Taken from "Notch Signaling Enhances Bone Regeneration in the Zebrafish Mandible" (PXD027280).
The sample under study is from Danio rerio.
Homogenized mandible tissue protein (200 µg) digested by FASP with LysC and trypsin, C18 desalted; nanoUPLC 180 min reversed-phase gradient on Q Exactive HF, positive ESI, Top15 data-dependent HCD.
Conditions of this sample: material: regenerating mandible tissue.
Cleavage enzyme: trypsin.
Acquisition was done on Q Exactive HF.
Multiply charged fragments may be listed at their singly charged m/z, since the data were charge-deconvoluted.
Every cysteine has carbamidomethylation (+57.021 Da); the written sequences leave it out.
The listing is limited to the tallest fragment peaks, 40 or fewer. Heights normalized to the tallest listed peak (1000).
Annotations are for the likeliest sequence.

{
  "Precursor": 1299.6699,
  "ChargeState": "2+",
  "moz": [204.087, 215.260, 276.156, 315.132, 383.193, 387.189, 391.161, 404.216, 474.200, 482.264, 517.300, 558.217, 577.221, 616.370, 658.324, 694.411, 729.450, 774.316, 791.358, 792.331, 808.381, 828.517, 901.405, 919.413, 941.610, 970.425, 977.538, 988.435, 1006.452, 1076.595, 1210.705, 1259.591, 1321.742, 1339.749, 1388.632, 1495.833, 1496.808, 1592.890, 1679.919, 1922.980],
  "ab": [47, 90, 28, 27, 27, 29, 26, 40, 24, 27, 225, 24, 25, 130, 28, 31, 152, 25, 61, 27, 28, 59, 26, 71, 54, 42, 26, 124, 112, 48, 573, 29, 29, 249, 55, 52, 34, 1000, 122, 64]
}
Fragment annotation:
y2 +EK: 276.156
y3 +Q: 404.216
y4 +L: 517.300
y5 +V: 616.370
y6 +L: 729.450
y7 +V: 828.517
y8 +I: 941.610
y11 +PGD: 1210.705
y12 +E: 1339.749
y14 +GV: 1495.833
y15 +P: 1592.890
y16 +S: 1679.919
y18 +DQ: 1922.980
b8: 791.358
b9 +Q: 919.413
b10 +S: 1006.452
b13 +PGV: 1259.591
b14 +E: 1388.632
y3-NH3: 387.189
y12-H2O: 1321.742
b7-H2O: 658.324
b9-H2O: 901.405
b10-H2O: 988.435
internal ADQ: 315.132
internal PGVE: 383.193
internal FGGE: 391.161
internal PGDIV: 482.264
Best candidate: ITFGGEADQSPGVEPGDIVLVLQEK - firm
Elemental formula: C115H184N28O40
Precursor error: +1.1 ppm
Cleavages seen: 14 of 24
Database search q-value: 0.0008
Protein's organism: Danio rerio
Order not shown by the fragments: I1-A7, G12-V13, P15-D17, E24-K25